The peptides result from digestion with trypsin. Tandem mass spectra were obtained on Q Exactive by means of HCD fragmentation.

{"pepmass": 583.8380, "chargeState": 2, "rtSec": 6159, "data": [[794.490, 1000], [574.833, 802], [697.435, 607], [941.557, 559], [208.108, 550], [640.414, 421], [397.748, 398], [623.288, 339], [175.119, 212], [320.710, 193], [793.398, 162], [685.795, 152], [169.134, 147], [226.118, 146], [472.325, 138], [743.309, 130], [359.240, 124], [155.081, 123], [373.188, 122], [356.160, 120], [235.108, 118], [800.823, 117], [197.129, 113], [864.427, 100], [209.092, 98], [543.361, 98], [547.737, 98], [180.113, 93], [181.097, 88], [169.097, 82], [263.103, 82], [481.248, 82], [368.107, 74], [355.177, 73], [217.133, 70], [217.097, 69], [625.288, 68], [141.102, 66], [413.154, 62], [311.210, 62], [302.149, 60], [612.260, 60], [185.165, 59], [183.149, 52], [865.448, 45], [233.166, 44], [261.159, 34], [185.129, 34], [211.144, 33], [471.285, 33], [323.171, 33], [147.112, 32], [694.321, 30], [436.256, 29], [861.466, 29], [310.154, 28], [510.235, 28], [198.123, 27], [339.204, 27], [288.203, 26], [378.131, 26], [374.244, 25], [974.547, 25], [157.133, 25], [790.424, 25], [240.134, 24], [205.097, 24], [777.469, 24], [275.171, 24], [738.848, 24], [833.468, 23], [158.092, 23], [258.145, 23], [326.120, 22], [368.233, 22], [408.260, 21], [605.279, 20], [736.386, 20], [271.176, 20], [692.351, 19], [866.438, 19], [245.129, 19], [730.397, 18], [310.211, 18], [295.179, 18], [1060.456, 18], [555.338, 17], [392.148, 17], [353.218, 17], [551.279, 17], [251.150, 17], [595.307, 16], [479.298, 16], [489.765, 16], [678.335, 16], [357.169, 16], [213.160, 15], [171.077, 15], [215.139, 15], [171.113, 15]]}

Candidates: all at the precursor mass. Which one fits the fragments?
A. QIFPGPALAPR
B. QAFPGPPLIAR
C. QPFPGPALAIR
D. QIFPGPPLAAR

Result: C, QPFPGPALAIR. Matching b and y ions: 1 for A, 3 for B, 14 for C and 1 for D.

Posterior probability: 99%
Assigned peaks: int. PA-CO at 141.102; int. PG at 155.081; int. AL-CO at 157.133; y1-NH3 at 158.092; int. PA at 169.097; y1 at 175.119; int. AL at 185.129; a2 at 198.123; b2-H2O at 208.108; b2-NH3 at 209.092; int. PF-CO at 217.133; b2 at 226.118; int. PF at 245.129; y2-NH3 at 271.176; y2 at 288.203; int. FPG at 302.149; y6^2+ at 320.710; int. PGPA at 323.171; int. GPAL at 339.204; int. PALA at 353.218; b3-H2O at 355.177; b3-NH3 at 356.160; y3 at 359.240; b3 at 373.188; y8^2+ at 397.748; int. PGPAL at 436.256; y9^2+ at 471.285; y4 at 472.325; b5-NH3 at 510.235; y5 at 543.361; p-H2O^2+ at 574.833; y6 at 640.414; y7 at 697.435; y8-NH3 at 777.469; b8-H2O at 790.424; y8 at 794.490; b9-H2O at 861.466; y9 at 941.557; b10-H2O at 974.547